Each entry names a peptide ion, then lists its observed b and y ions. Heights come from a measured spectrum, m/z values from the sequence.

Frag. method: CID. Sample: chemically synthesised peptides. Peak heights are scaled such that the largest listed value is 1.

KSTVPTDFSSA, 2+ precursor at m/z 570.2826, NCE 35
[177.087, 0.03] y2
[216.134, 0.03] b2
[264.119, 0.02] y3
[317.182, 0.01] b3
[365.193, 0.01] b7²⁺
[411.187, 0.04] y4
[416.250, 0.81] b4
[438.727, 0.01] b8²⁺
[482.243, 0.03] b9²⁺
[513.303, 0.02] b5
[525.759, 0.15] b10²⁺
[526.214, 0.13] y5
[614.351, 0.02] b6
[627.262, 0.01] y6
[724.315, 1.00] y7
[729.378, 0.09] b7
[823.383, 0.01] y8
[876.446, 0.11] b8
[924.431, 0.01] y9
[963.478, 0.15] b9
[1011.463, 0.02] y10
[1050.510, 0.02] b10

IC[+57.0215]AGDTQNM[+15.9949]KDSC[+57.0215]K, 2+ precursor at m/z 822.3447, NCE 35
[274.122, 0.19] b2
[307.143, 0.07] y2
[345.159, 0.07] b3
[394.175, 0.43] y3
[402.181, 0.09] b4
[509.202, 0.39] y4
[517.208, 0.33] b5
[564.245, 0.05] y9²⁺
[618.255, 0.01] b6
[637.297, 0.17] y5
[685.787, 0.54] y12²⁺
[746.314, 0.23] b7
[765.803, 0.56] y13²⁺
[784.333, 0.06] y6
[860.357, 0.03] b8
[898.376, 0.30] y7
[1007.392, 0.03] b9
[1026.434, 0.04] y8
[1127.482, 1.00] y9
[1135.487, 0.24] b10
[1242.509, 0.15] y10
[1250.514, 0.32] b11
[1299.530, 0.14] y11
[1337.546, 0.12] b12
[1370.568, 0.24] y12
[1497.577, 0.06] b13

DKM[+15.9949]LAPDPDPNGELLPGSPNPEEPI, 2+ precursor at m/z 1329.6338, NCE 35
[391.165, 0.01] b3
[487.240, 0.01] y4
[504.249, 0.01] b4
[575.286, 0.10] b5
[584.293, 0.06] y5
[634.285, 0.01] b12²⁺
[672.339, 0.01] b6
[698.336, 0.01] y6
[755.348, 0.01] b14²⁺
[787.365, 0.15] b7
[795.388, 0.11] y7
[860.417, 0.01] b16²⁺
[882.420, 0.02] y8
[884.418, 0.01] b8
[932.443, 0.01] b18²⁺
[939.442, 0.01] y9
[999.445, 0.21] b9
[1036.495, 1.00] y10
[1086.518, 0.01] b21²⁺
[1096.498, 0.01] b10
[1149.579, 0.11] y11
[1210.541, 0.03] b11
[1215.560, 0.24] b23²⁺
[1262.663, 0.03] y12
[1264.087, 0.04] b24²⁺
[1267.562, 0.02] b12
[1272.120, 0.02] y24²⁺
[1391.705, 0.01] y13
[1396.605, 0.02] b13
[1448.727, 0.04] y14
[1509.689, 0.07] b14
[1562.770, 0.01] y15
[1622.773, 0.63] b15
[1659.822, 0.13] y16
[1719.826, 0.01] b16
[1774.849, 0.01] y17
[1776.847, 0.01] b17
[1863.879, 0.07] b18
[1871.902, 0.09] y18
[1960.932, 0.01] b19
[1986.929, 0.01] y19

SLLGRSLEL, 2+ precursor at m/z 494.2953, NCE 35
[201.123, 0.43] b2
[261.145, 0.12] y2
[264.169, 0.01] b5²⁺
[307.685, 0.01] b6²⁺
[309.184, 0.01] y5²⁺
[314.207, 0.18] b3
[337.695, 0.01] y6²⁺
[364.227, 0.02] b7²⁺
[371.229, 0.03] b4
[374.229, 0.02] y3
[394.237, 1.00] y7²⁺
[428.748, 0.81] b8²⁺
[450.779, 0.03] y8²⁺
[461.261, 0.04] y4
[527.330, 0.10] b5
[614.362, 0.04] b6
[617.362, 0.03] y5
[674.383, 0.68] y6
[727.446, 0.50] b7
[787.467, 0.99] y7
[856.489, 0.53] b8
[900.551, 0.01] y8

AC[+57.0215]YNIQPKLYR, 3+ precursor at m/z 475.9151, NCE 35
[175.119, 0.01] y1
[226.137, 0.01] y3²⁺
[232.075, 0.08] b2
[290.184, 0.01] y4²⁺
[338.711, 0.02] y5²⁺
[395.138, 0.01] b3
[402.740, 0.02] y6²⁺
[451.266, 0.01] y3
[459.282, 0.03] y7²⁺
[488.239, 0.01] b8²⁺
[509.181, 0.01] b4
[516.303, 0.11] y8²⁺
[579.361, 0.01] y4
[597.835, 1.00] y9²⁺
[622.265, 0.01] b5
[626.313, 0.01] b10²⁺
[676.414, 0.02] y5
[677.850, 0.04] y10²⁺
[750.324, 0.01] b6
[804.473, 0.01] y6
[847.377, 0.01] b7
[917.557, 0.01] y7
[975.472, 0.01] b8
[1088.556, 0.01] b9

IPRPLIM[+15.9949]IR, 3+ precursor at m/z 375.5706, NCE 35
[144.605, 0.01] y2²⁺
[175.119, 0.01] y1
[184.126, 0.01] b3²⁺
[211.144, 0.01] b2
[218.123, 0.01] y3²⁺
[232.653, 0.01] b4²⁺
[288.203, 0.01] y2
[289.195, 0.01] b5²⁺
[331.207, 0.01] y5²⁺
[345.737, 0.01] b6²⁺
[367.245, 0.01] b3
[419.254, 0.01] b7²⁺
[435.238, 0.03] y3
[457.784, 0.05] y7²⁺
[464.298, 0.01] b4
[475.796, 0.01] b8²⁺
[506.310, 1.00] y8²⁺
[548.323, 0.01] y4
[577.382, 0.02] b5
[661.407, 0.01] y5
[690.466, 0.01] b6
[758.459, 0.01] y6
[837.502, 0.01] b7

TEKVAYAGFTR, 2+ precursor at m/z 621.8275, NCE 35
[175.119, 0.01] y1
[231.098, 0.03] b2
[265.153, 0.01] b5²⁺
[276.150, 0.01] y5²⁺
[276.167, 0.01] y2
[346.684, 0.01] b6²⁺
[359.193, 0.10] b3
[382.203, 0.01] b7²⁺
[393.201, 0.01] y7²⁺
[423.235, 0.03] y3
[458.261, 0.42] b4
[480.257, 0.15] y4
[484.248, 0.01] b9²⁺
[506.782, 0.67] y9²⁺
[529.298, 0.14] b5
[551.294, 0.19] y5
[571.304, 0.03] y10²⁺
[692.361, 0.09] b6
[714.357, 0.34] y6
[763.398, 0.07] b7
[785.394, 1.00] y7
[820.420, 0.01] b8
[884.462, 0.57] y8
[967.488, 0.01] b9
[1012.557, 0.07] y9
[1068.536, 0.01] b10
[1141.600, 0.01] y10